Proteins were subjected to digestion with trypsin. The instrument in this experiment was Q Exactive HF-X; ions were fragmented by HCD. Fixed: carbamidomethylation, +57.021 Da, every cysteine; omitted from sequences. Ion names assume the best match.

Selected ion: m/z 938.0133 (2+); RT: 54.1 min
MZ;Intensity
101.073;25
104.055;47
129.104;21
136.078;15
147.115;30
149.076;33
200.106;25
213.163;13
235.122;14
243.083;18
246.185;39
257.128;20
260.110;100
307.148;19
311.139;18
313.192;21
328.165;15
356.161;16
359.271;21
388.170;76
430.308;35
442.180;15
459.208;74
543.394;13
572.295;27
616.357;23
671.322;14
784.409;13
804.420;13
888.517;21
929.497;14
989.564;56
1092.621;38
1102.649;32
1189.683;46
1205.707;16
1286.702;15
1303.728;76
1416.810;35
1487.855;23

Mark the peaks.
147.115,y1
246.185,y2
359.271,y3
430.308,y4
543.394,y5
888.517,y8
989.564,y9
1102.649,y10
1189.683,y11
1303.728,y12
1416.810,y13
1487.855,y14
260.110,b2
388.170,b3
459.208,b4
572.295,b5
129.104,y1-H2O
1286.702,y12-NH3
243.083,b2-NH3
442.180,b4-NH3
929.497,prec-NH3^2
200.106,QA internal
213.163,IV internal
257.128,QQ internal
313.192,QAL internal
328.165,QQA internal
101.073,Imm-Q
104.055,Imm-M

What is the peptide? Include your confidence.
MQQALNSLTTDEIAIVK, probability 99%
Another precursor seems to contribute: IYEQHLGAIDLYLTAR (2+, m/z 938.52): b5 671.322, b6 784.409, y10 1092.621, y11 1205.707